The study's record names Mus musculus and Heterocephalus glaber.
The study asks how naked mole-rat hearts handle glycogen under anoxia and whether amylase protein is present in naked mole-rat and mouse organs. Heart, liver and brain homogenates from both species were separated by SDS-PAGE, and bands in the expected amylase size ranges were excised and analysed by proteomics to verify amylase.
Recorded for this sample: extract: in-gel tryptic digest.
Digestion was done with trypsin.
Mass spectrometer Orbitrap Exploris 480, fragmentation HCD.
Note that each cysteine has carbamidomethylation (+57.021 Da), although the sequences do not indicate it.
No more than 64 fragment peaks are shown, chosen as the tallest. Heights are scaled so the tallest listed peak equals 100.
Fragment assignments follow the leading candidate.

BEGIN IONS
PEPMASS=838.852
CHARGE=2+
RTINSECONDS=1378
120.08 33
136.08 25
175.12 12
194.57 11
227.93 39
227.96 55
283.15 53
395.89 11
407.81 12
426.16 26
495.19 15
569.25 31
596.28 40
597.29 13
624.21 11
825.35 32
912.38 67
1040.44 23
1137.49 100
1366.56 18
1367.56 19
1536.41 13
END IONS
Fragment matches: 175.12 -> y(1) +R; 596.28 -> y(5); 825.35 -> y(7) +ND; 912.38 -> y(8) +S; 1040.44 -> y(9) +Q; 1137.49 -> y(10) +P; 569.25 -> y(10)++; 1366.56 -> y(12) +DN; 426.16 -> b(3) +FYD; 283.15 -> a(2); 120.08 -> immonium F; 136.08 -> immonium Y; 1367.56 -> y(12) isotope
Best match: FYDNPQSNDGNSYR
ID confidence: 0.99
Other contenders: -
Calculated mass: 1675.6863 Da | Share of listed intensity explained: 73% | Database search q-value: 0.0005 | Measured neutral mass: 1675.689 Da